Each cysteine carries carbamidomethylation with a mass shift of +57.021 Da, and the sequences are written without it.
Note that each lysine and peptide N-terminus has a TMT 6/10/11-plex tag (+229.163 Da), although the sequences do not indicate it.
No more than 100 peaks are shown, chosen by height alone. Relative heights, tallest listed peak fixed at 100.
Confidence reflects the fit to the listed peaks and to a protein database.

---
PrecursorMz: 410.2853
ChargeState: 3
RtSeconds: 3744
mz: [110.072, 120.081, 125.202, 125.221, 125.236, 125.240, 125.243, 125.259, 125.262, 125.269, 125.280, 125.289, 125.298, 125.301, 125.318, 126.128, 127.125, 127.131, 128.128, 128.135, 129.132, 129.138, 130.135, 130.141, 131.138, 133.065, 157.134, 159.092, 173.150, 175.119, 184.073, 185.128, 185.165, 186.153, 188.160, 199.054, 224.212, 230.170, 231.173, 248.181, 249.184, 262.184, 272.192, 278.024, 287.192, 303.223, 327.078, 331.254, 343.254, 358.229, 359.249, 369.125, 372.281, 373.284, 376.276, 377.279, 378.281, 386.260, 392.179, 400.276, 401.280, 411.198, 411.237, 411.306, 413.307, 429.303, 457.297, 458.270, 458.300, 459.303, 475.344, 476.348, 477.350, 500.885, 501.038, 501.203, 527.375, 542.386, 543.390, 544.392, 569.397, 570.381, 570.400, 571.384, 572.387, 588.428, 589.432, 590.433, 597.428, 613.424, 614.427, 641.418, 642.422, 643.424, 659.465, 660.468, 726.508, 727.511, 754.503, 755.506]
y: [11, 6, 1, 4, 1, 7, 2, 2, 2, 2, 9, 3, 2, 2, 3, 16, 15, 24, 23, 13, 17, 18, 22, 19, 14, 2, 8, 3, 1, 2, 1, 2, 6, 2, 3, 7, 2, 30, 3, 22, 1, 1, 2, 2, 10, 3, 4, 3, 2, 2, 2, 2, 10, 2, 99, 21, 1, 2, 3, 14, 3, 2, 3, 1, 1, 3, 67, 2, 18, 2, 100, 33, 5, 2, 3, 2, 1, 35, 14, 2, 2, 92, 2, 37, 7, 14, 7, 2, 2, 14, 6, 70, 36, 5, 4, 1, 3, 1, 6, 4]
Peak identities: 376.276 y1 +K; 475.344 y2 +V; 588.428 y3 +I; 659.465 y4 +A; 287.192 b1 +G; 400.276 b2 +I; 457.297 b3 +G; 570.381 b4 +L; 641.418 b5 +A; 754.503 b6 +I; 359.249 y1-NH3; 372.281 a2; 429.303 a3; 542.386 a4; 613.424 a5; 726.508 a6; 157.134 int. LA-CO; 185.128 int. LA; 230.170 tag ion; 126.128 tag reporter; 127.125 tag reporter; 127.131 tag reporter; 128.128 tag reporter; 128.135 tag reporter; 129.132 tag reporter; 129.138 tag reporter; 130.135 tag reporter; 130.141 tag reporter; 131.138 tag reporter; 231.173 tag ion isotope; 373.284 a2 isotope; 377.279 y1 isotope; 378.281 y1 2nd isotope; 401.280 b2 isotope; 458.300 b3 isotope; 459.303 b3 2nd isotope; 476.348 y2 isotope; 477.350 y2 2nd isotope; 543.390 a4 isotope; 544.392 a4 2nd isotope; 571.384 b4 isotope; 572.387 b4 2nd isotope; 589.432 y3 isotope; 590.433 y3 2nd isotope; 614.427 a5 isotope; 642.422 b5 isotope; 643.424 b5 2nd isotope; 660.468 y4 isotope; 727.511 a6 isotope; 755.506 b6 isotope
Sequence: GIGLAIVK 99%
Modified residues: only the fixed ones
Theoretical neutral mass: 1227.8320 Da
Mass error: +1.7 ppm
Neutral mass: 1227.834 Da
Order not shown by the fragments: none

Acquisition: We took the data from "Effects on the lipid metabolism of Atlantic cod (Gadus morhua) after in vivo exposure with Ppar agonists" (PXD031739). Taxonomy: Gadus morhua. Sample conditions: material: liver. Protein digestion was performed with trypsin. How were the spectra acquired? On Q Exactive, using HCD.